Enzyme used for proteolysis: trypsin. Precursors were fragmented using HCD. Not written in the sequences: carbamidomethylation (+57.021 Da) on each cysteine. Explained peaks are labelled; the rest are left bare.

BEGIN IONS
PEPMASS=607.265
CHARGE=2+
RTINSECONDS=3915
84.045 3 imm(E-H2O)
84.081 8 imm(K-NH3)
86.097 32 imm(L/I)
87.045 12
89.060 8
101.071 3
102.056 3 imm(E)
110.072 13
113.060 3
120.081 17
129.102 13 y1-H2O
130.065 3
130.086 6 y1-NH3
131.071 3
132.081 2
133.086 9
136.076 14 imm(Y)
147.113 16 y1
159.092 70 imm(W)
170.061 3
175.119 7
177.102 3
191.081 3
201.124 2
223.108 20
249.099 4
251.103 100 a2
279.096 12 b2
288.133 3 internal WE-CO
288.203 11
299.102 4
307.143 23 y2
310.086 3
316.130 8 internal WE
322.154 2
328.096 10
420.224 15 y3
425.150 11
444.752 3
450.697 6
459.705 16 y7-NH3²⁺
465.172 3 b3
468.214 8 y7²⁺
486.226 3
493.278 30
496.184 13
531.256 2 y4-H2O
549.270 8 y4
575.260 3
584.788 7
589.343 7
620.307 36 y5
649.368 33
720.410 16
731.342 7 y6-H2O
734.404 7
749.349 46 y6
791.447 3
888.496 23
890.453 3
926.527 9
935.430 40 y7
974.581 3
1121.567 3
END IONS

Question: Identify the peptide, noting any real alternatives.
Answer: DYWEAELCK
ID confidence: firm, 99%

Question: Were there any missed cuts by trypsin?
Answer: Zero missed sites.